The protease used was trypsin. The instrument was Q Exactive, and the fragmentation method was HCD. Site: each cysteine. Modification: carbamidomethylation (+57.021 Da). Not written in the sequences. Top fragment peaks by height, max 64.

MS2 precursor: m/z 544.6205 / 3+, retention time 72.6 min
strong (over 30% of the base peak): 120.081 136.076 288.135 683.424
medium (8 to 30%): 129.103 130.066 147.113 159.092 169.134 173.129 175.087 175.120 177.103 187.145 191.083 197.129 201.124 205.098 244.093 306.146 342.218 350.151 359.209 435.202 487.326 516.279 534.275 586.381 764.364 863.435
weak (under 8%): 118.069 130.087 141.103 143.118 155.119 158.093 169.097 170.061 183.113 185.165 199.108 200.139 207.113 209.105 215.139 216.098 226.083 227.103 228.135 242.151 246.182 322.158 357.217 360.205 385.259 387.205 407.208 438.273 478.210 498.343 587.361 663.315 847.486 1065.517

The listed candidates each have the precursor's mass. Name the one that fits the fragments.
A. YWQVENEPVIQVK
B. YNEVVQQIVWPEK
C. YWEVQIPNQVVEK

Option A, YWQVENEPVIQVK.

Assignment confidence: confident, 99%
Fragment ions: imm. Y (136.08) | y1-H2O (129.10) | imm. W (159.09) | y1 (147.11) | b2 (350.15) | y4 (487.33) | b3 (478.21) | a2 (322.16) | y2 (246.18) | y1-NH3 (130.09) | y3-NH3 (357.22)